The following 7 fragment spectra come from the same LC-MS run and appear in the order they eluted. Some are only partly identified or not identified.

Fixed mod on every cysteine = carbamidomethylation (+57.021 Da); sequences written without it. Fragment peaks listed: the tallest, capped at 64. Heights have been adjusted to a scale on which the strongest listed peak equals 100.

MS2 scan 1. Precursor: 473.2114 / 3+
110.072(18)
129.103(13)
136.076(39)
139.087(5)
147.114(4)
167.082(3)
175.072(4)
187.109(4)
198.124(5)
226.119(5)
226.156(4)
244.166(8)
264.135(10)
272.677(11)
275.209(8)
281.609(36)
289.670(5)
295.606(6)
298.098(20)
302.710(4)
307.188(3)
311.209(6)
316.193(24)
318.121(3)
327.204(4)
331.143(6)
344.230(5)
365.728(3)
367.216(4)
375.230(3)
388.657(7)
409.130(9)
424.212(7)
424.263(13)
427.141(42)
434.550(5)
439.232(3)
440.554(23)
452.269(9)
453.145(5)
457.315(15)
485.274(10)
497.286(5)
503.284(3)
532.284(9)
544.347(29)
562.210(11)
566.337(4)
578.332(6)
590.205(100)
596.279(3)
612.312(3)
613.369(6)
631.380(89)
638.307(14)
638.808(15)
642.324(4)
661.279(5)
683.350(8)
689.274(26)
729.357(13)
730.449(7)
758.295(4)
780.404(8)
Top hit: HCEYVSSLS(+79.97)KK
Estimated confidence: confident
Also possible: none close
Calculated mass: 1416.6109 Da | Protein match: V-type proton ATPase subunit S1 (ATP6AP1, Q15904) | Taxon: Homo sapiens
Marked peaks:
ion	m/z
y1	147.114
y2	275.209
y5	642.324
y6	729.357
b2	298.098
b3	427.141
b4	590.205
b4++	295.606
b5	689.274
b6++	388.657
y1-H2O	129.103
y3-H3PO4	344.230
y4-H3PO4	457.315
y5-H3PO4	544.347
y5-H3PO4++	272.677
y6-H3PO4	631.380
y6-H3PO4++	316.193
y7-H3PO4	730.449
y7-H3PO4++	365.728
b3-H2O	409.130
b6-H2O	758.295
a4	562.210
a5	661.279
prec-H3PO4+++	440.554
internal SS	175.072
internal VS	187.109
internal CEY	453.145
imm. H	110.072
imm. Y	136.076

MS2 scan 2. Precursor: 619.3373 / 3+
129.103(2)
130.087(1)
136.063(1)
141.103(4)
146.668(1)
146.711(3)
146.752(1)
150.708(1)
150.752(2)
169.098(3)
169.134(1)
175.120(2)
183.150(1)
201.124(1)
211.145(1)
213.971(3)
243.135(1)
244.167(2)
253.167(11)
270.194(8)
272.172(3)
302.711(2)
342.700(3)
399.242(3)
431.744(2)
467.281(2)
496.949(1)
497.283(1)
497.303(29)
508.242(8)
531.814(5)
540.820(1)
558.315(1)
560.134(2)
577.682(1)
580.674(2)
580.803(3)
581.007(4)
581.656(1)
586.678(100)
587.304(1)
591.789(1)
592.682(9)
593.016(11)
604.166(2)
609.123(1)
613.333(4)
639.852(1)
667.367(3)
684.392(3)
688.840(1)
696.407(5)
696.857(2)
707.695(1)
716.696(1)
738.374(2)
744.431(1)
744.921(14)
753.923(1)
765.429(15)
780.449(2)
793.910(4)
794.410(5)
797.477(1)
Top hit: LRPITDS(+79.97)PVLGAQRPR
Estimated confidence: confident
Also possible: none close
Calculated mass: 1854.9829 Da | Protein match: Methionine adenosyltransferase 2 subunit beta (MAT2B, Q9NZL9) | Taxon: Homo sapiens
Marked peaks:
ion	m/z
y1	175.120
y2	272.172
y6	684.392
y6++	342.700
y7	797.477
y7++	399.242
y9++	497.303
y10++	580.803
y12++	688.840
y14++	793.910
b2	270.194
b6	696.407
y6-NH3	667.367
y7-NH3	780.449
y10-H3PO4++	531.814
y12-H3PO4++	639.852
y14-H3PO4++	744.921
b2-NH3	253.167
b7-H3PO4	765.429
b8-H3PO4++	431.744
prec-H3PO4+++	586.678
prec-H2O+++	613.333
internal PI-CO	183.150
internal PI	211.145
y14++ isotope	794.410

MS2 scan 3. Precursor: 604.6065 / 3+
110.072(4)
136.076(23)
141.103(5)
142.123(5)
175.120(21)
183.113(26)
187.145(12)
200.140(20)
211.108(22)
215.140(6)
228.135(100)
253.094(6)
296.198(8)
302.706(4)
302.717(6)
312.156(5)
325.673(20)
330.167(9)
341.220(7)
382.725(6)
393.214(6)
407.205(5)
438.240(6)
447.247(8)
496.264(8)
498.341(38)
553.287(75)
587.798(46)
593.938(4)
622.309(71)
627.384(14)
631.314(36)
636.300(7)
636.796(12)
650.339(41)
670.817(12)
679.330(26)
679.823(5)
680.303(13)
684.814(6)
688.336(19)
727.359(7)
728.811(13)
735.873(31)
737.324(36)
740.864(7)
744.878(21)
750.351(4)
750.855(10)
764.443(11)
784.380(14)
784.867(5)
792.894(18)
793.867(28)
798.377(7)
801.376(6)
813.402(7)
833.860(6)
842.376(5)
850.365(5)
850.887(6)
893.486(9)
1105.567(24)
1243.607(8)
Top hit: LTDLYS(+79.97)PEYPGPSHR
Estimated confidence: confident
Also possible: none close
Calculated mass: 1810.7927 Da | Protein match: Septin-7 (SEPTIN7, Q16181) | Taxon: Homo sapiens
Marked peaks:
ion	m/z
y1	175.120
y4	496.264
y5	553.287
y6	650.339
y6++	325.673
y7	813.402
y7++	407.205
b2	215.140
b3	330.167
y11-H3PO4++	636.300
y13-H3PO4++	750.351
b3-H2O	312.156
a2	187.145
imm. H	110.072
imm. Y	136.076

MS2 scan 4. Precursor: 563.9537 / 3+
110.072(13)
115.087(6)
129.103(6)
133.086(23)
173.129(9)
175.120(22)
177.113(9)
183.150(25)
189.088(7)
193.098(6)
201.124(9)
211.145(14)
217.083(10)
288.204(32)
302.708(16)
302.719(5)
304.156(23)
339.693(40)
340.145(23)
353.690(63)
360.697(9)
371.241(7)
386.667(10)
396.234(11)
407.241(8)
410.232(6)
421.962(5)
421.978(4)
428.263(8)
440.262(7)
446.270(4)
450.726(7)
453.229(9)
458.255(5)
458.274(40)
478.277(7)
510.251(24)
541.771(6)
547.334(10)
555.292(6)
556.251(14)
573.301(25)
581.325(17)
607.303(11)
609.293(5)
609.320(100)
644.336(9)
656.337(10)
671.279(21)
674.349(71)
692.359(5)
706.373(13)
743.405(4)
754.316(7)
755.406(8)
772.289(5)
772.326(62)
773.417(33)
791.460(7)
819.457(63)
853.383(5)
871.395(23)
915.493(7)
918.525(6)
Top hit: MAHLGVPIVTDST(+79.97)LR
Estimated confidence: fairly confident
Also possible: MAHLGVPIVTDS(+79.97)TLR - doubtful
Too few site-determining ions to place the modification firmly.
Calculated mass: 1688.8321 Da | Protein match: Syntaxin-binding protein 1 (STXBP1, P61764) | Taxon: Homo sapiens
Marked peaks for the first candidate:
ion	m/z
y1	175.120
y2	288.204
y4	556.251
y5	671.279
y6	772.326
y6++	386.667
y7	871.395
b3	340.145
b4	453.229
b5	510.251
b6	609.320
b7	706.373
b7++	353.690
b8	819.457
b8++	410.232
b9	918.525
y3-H3PO4	371.241
y4-H3PO4	458.274
y5-H3PO4	573.301
y6-H3PO4	674.349
y6-H2O	754.316
y7-H3PO4	773.417
y7-H2O	853.383
a6	581.325
a8	791.460
internal VT-CO	173.129
internal PI-CO	183.150
internal TD-CO	189.088
internal VT	201.124
internal PI	211.145
internal TD	217.083
internal HLGV	407.241
imm. H	110.072

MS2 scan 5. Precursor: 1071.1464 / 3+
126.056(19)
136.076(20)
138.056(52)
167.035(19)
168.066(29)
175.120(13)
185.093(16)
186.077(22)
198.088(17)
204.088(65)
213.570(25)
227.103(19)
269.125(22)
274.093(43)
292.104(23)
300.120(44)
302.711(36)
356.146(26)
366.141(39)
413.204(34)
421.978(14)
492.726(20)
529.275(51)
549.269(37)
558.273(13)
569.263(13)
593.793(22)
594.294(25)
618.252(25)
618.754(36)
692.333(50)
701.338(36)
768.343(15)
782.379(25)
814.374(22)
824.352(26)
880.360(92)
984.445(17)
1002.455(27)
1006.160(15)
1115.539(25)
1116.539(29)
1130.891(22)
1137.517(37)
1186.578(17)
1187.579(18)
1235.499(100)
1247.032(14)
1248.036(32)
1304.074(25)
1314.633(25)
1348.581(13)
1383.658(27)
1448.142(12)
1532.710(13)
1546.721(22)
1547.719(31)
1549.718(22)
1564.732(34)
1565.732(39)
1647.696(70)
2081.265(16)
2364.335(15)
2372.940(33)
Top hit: PPAQEAGYSTLAQSYPSDLPEEPSS(+79.97)PQER
Estimated confidence: leaning
Also possible: PPAQEAGYSTLAQSYPSDLPEEPS(+79.97)SPQER - doubtful
Too few site-determining ions to place the modification firmly.
Protein match: Microtubule-associated protein 2 (MAP2, P11137) | Taxon: Homo sapiens
Marked peaks for the first candidate:
ion	m/z
y1	175.120
y4	529.275
y7	880.360
y10	1235.499
y10++	618.252
y11	1348.581
y14	1647.696
y14++	824.352
b6	594.294
b8	814.374
b10	1002.455
b11	1115.539
b12	1186.578
b13	1314.633
b15	1564.732
y7-H3PO4	782.379
y10-H3PO4	1137.517
y10-H3PO4++	569.263
y14-H3PO4	1549.718
b10-H2O	984.445
b14-H2O	1383.658
b15-H2O	1546.721
b15-NH3	1547.719
internal PS	185.093
internal PE	227.103
internal PSD	300.120
internal PEE	356.146
internal PSDL	413.204
imm. Y	136.076
y10++ isotope	618.754
b11 isotope	1116.539
b12 isotope	1187.579
b15 isotope	1565.732

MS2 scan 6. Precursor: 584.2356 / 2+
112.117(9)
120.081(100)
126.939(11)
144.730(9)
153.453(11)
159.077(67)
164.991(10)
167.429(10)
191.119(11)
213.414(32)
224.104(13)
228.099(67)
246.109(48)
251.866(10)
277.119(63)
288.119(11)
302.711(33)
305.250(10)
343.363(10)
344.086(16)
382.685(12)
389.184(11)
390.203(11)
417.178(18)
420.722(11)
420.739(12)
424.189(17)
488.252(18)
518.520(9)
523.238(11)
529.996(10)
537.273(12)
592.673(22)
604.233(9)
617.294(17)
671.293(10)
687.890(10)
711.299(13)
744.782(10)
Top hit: ESAFEFLSS(+79.97)A
Estimated confidence: tentative
Also possible: ESAFEFLS(+79.97)SA - doubtful
Too few site-determining ions to place the modification firmly.
Marked peaks for the first candidate:
ion	m/z
y3	344.086
y5	604.233
b3	288.119
b6	711.299
y2-H3PO4	159.077
y3-H3PO4	246.109
b4-H2O	417.178
internal EFL	390.203
internal FEF	424.189
internal FEFL	537.273
imm. F	120.081

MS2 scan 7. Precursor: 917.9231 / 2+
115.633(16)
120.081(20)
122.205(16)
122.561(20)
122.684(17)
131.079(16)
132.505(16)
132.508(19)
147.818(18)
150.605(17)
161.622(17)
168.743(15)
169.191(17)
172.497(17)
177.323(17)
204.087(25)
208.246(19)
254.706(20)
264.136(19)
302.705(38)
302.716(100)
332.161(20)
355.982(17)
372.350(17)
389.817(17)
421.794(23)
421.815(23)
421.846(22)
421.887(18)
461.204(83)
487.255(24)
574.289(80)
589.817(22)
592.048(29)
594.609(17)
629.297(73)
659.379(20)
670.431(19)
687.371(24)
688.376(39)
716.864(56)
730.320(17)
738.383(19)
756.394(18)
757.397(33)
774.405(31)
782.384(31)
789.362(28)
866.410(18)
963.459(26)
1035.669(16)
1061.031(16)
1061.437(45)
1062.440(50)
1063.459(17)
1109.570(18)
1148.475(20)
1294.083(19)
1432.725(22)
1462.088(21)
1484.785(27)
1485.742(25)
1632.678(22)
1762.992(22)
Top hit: SPFEIISPPAS(+79.97)PPEMVG
Estimated confidence: fairly confident
Also possible: none close
Calculated mass: 1833.8260 Da | Protein match: Microtubule-associated protein 1A (MAP1A, P78559) | Taxon: Homo sapiens
Marked peaks:
ion	m/z
y6	629.297
y10	1061.437
y11	1148.475
b3	332.161
b4	461.204
b5	574.289
b6	687.371
b7	774.405
y9-H3PO4	866.410
y10-H3PO4	963.459
b7-H2O	756.394
a6	659.379
internal PFEI	487.255
imm. F	120.081
y10 isotope	1062.440

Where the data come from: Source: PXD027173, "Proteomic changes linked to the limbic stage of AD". The sample analysed here came from Homo sapiens. Sample conditions: material: brain tissue, perirhinal cortex; clinical group: Alzheimer's disease (Braak stage III-IV); extract: Fe(III)-IMAC phosphopeptide enrichment. The sample was digested using trypsin. Fragment spectra were generated by HCD and measured on Q Exactive HF.